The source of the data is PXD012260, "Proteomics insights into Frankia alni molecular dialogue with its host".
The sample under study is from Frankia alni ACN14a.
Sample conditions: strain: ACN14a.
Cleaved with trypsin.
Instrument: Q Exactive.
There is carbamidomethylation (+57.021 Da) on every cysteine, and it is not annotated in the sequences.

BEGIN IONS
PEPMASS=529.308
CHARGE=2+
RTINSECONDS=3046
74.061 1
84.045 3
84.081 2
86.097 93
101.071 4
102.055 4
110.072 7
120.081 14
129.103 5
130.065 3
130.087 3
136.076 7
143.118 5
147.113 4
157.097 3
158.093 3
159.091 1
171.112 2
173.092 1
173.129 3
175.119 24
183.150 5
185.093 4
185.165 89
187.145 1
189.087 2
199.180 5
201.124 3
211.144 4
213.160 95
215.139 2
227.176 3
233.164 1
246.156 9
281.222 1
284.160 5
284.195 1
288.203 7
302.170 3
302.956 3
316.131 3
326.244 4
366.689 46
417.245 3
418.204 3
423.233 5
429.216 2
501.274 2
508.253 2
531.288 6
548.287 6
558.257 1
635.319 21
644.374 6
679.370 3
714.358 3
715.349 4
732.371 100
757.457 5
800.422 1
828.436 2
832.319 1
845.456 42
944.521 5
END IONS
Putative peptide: IVLPSMLER
Probability: 99%
Close rivals: none
Chemical formula: C47H84N12O13S; Calculated mass: 1056.6002 Da; Measured neutral mass: 1056.601 Da
Assignments: 84.045 immonium E-H2O, 86.097 immonium L/I, 102.055 immonium E, 157.097 int PS-CO, 158.093 y1-NH3, 175.119 y1, 183.150 int LP-CO, 185.093 int PS, 185.165 a2, 211.144 int LP, 213.160 b2, 316.131 int PSM, 326.244 b3, 366.689 y6²⁺, 417.245 y3, 423.233 y7²⁺, 429.216 int LPSM, 548.287 y4, 558.257 int PSMLE, 635.319 y5, 714.358 y6-H2O, 715.349 y6-NH3, 732.371 y6, 828.436 y7-NH3, 845.456 y7, 944.521 y8
Looks chimeric with: TSLLILGDAR, 2+, precursor 529.81. Ions: 189.087 b2, 246.156 y2, 302.170 b3, 418.204 y4, 531.288 y5, 644.374 y6, 757.457 y7